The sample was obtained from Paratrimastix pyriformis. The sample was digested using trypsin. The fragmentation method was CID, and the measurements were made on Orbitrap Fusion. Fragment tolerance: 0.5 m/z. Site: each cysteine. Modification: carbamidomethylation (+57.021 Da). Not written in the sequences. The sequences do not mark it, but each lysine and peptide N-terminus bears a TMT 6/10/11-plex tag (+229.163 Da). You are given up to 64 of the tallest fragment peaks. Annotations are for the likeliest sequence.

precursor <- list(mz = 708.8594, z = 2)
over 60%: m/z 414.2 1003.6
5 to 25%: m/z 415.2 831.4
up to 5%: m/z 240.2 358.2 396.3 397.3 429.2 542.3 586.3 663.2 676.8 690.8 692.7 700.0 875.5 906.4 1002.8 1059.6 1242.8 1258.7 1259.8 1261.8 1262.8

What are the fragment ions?
b2 (358.2) | y4-NH3 (397.3) | y4 (414.2) | y4 isotope (415.2) | b4 (542.3) | y6 (586.3) | p-H2O²⁺ (700.0) | b6 (831.4) | b8 (1003.6) | b11 (1242.8)

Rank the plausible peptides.
GAALCEGDPAAR (0.99)